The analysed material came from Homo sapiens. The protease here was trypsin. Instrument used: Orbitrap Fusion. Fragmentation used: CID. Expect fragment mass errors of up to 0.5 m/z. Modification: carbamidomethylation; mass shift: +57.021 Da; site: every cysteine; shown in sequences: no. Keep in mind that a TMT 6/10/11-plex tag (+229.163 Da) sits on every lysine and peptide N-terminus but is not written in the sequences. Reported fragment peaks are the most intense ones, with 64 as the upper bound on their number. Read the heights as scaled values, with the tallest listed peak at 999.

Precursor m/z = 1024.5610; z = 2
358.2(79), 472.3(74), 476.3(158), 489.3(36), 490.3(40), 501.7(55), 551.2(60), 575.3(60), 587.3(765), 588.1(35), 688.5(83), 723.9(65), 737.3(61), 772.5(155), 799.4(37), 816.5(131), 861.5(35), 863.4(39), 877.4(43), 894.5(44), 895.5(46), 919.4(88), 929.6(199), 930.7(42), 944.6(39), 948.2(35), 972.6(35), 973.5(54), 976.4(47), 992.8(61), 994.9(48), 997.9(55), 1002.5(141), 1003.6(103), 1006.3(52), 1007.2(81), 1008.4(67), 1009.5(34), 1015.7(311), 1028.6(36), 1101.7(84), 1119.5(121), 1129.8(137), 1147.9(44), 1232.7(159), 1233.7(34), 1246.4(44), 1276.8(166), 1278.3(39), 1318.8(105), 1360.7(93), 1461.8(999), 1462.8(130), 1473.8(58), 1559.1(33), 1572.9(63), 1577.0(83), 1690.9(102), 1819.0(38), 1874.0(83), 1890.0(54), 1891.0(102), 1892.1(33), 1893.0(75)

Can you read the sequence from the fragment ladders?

Precursor m/z 1024.5610 at 2+ works out to 2047.107 Da neutral mass.

y-ion series, C-terminus onward, starting at 19.018 (water plus a proton):
y(n) 476.3: +457.3 = a gap of unknown composition
y(n) 575.3: +99.0 = V
y(n) 688.5: +113.2 = L/I
y(n) 816.5: +128.0 = Q
y(n) 929.6: +113.1 = L/I
y(n) 1028.6: +99.0 = V
y(n) 1129.8: +101.2 = T
y(n) 1276.8: +147.0 = F
y(n) 1461.8: +185.0 = a mass that would fit A + N, or G + Q
y(n) 1577.0: +115.2 = D
y(n) 1690.9: +113.9 = N
Gap from the last y ion to MH+: 357.2 = Q with the terminal +229.16

b-ion series, N-terminus onward, starting at 1.007 (a proton):
b1 358.2: +357.2 = Q with the terminal +229.16
b2 472.3: +114.1 = N
b3 587.3: +115.0 = D
b5 772.5: +185.2 = a mass that would fit A + N, or G + Q
b6 919.4: +146.9 = F
b8 1119.5: +200.1 = a mass that would fit A + E, or L/I + S, or T + V
b9 1232.7: +113.2 = L/I
b10 1360.7: +128.0 = Q
b11 1473.8: +113.1 = L/I
b12 1572.9: +99.1 = V
b(n) 1874.0: +301.1 = a mass that would fit D + W
Remainder from the last b ion to MH+ minus water: 156.1 = R

These steps get as far as QND[185.2]FTVLQLV[301.1]R, leaving the gaps open. Mass does not tell L from I, so L stands for either.

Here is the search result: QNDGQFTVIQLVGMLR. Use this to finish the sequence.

- GQ: calculated 185.080, observed 185.2
- GML: calculated 301.146, observed 301.1
Whole peptide: calculated 2047.109 Da, measured 2047.107.

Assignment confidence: very strong, 99%
Assignments: 1461.8 (y13), 587.3 (b3), 1015.7 (precursor-H2O^2), 929.6 (y8), 1276.8 (y11), 1232.7 (b9), 476.3 (y4), 772.5 (b5), 1002.5 (b7-H2O), 1129.8 (y10), 816.5 (y7), 1462.8 (y13 isotope), 1119.5 (b8), 1690.9 (y15), 1360.7 (b10), 919.4 (b6), 1101.7 (b8-H2O), 1577.0 (y14), 1874.0 (b15), 688.5 (y6), 358.2 (b1), 472.3 (b2), 1572.9 (b12), 575.3 (y5), 1473.8 (b11), 930.7 (y8 isotope), 799.4 (y7-NH3), 1028.6 (y9), 588.1 (b3 isotope), 1233.7 (b9 isotope)